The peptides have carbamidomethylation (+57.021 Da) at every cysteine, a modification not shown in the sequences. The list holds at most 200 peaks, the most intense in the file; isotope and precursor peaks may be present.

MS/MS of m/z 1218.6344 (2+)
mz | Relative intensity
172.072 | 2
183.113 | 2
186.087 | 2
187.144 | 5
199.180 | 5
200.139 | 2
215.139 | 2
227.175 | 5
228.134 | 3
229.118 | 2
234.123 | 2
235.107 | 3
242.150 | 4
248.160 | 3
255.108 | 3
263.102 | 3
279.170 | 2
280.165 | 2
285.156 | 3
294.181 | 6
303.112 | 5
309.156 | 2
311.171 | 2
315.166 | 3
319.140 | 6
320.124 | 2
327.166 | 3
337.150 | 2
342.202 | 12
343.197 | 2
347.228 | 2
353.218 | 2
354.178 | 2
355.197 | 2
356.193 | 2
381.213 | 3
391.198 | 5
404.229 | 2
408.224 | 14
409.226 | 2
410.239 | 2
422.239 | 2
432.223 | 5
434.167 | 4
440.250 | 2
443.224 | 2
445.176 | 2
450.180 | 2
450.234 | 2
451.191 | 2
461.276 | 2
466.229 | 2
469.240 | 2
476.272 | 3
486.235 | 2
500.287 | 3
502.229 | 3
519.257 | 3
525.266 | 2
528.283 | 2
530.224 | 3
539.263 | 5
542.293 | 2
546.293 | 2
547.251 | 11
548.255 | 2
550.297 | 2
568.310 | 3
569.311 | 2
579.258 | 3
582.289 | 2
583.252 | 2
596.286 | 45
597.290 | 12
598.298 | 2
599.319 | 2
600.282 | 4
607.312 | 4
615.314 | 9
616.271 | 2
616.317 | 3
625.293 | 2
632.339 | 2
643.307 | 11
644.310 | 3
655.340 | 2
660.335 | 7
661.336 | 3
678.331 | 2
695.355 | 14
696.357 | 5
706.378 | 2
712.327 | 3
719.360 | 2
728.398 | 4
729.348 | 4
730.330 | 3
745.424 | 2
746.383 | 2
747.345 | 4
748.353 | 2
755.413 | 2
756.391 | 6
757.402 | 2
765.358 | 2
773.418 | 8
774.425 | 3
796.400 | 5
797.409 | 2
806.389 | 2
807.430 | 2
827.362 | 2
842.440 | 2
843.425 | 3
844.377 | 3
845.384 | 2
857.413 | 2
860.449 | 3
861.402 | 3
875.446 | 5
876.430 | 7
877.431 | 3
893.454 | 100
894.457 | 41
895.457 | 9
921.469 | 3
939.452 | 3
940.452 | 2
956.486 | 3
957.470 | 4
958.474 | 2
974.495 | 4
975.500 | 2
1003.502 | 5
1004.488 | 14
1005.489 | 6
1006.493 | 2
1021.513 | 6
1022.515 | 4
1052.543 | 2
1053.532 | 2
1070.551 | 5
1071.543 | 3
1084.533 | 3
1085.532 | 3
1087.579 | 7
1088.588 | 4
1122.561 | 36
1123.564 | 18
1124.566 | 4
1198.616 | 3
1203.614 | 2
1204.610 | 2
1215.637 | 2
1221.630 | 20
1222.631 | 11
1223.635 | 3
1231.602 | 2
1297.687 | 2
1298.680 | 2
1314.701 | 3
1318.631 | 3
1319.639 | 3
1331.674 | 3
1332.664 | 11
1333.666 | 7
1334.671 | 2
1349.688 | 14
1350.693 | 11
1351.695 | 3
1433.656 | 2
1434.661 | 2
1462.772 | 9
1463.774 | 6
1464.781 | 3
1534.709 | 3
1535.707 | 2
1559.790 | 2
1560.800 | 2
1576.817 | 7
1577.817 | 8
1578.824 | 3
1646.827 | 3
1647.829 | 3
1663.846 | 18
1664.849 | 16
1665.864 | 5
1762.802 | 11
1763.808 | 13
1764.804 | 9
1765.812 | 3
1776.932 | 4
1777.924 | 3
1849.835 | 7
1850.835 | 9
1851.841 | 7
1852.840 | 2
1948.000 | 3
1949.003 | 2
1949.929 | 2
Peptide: LLDFGNLSNLQVTQPTVGMNFK
Conf.: 99%
Not ruled out: none
Theoretical neutral mass: 2435.2519 Da
Backbone bonds with an ion: 19 of 21
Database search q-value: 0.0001
Protein match: Small ribosomal subunit protein eS17 (RPS17, A0A671TLV1)
Stretches of unproven order: F21-K22
Annotated peaks:
172.072	int GN
199.180	a2
200.139	int NL-CO
227.175	b2
228.134	int NL
229.118	int LD
235.107	int DF-CO
242.150	int LQ
263.102	int DF
285.156	int GNL
294.181	y2
303.112	int GMN
309.156	int TQP-H2O
315.166	int NLS
319.140	int FGN
320.124	int DFG
327.166	int TQP
342.202	b3
355.197	int PTVG
356.193	int NLQ
391.198	y3-NH3
408.224	y3
409.226	y3 isotope
432.223	int FGNL
434.167	int DFGN
443.224	int SNLQ
450.180	int GMNF
486.235	int PTVGM
528.283	b5-H2O
539.263	y4
546.293	b5
579.258	y5-NH3
596.286	y5
597.290	y5 isotope
598.298	y5 2nd isotope
600.282	int PTVGMN
632.339	a6
643.307	b6-NH3
644.310	b6-NH3 isotope
660.335	b6
661.336	b6 isotope
678.331	y6-NH3
695.355	y6
696.357	y6 isotope
745.424	a7
755.413	b7-H2O
756.391	b7-NH3
773.418	b7
774.425	b7 isotope
796.400	y7
797.409	y7 isotope
842.440	b8-H2O
843.425	b8-NH3
860.449	b8
875.446	y8-H2O
876.430	y8-NH3
877.431	y8-NH3 isotope
893.454	y8
894.457	y8 isotope
895.457	y8 2nd isotope
956.486	b9-H2O
957.470	b9-NH3
958.474	b9-NH3 isotope
974.495	b9
975.500	b9 isotope
1003.502	y9-H2O
1004.488	y9-NH3
1005.489	y9-NH3 isotope
1006.493	y9-NH3 2nd isotope
1021.513	y9
1022.515	y9 isotope
1070.551	b10-NH3
1087.579	b10
1088.588	b10 isotope
1122.561	y10
1123.564	y10 isotope
1124.566	y10 2nd isotope
1198.616	b11-NH3
1203.614	y11-H2O
1204.610	y11-NH3
1215.637	b11
1221.630	y11
1222.631	y11 isotope
1223.635	y11 2nd isotope
1297.687	b12-NH3
1298.680	b12-NH3 isotope
1314.701	b12
1331.674	y12-H2O
1332.664	y12-NH3
1333.666	y12-NH3 isotope
1334.671	y12-NH3 2nd isotope
1349.688	y12
1350.693	y12 isotope
1351.695	y12 2nd isotope
1462.772	y13
1463.774	y13 isotope
1464.781	y13 2nd isotope
1559.790	y14-NH3
1560.800	y14-NH3 isotope
1576.817	y14
1577.817	y14 isotope
1578.824	y14 2nd isotope
1646.827	y15-NH3
1647.829	y15-NH3 isotope
1663.846	y15
1664.849	y15 isotope
1665.864	y15 2nd isotope
1776.932	y16
1777.924	y16 isotope
1948.000	y18
1949.003	y18 isotope
Apparently also in the isolation window: TLQGSVSPMTDSFYNTVMEVTK (2+), giving b2 215.139, y2 248.160, b3 343.197, y3 347.228, y4 476.272, y5 607.312, y6 706.378, y7 807.430, y8 921.469, y9 1084.533, y10 1231.602, y11 1318.631, y12 1433.656, y13 1534.709, y15 1762.802, y16 1849.835

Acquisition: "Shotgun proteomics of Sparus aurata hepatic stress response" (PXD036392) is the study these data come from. Material from Sparus aurata was analysed. Conditions of this sample: material: liver; trial: overcrowding; time: 54 days. The protease here was trypsin. MS/MS acquired on Q Exactive.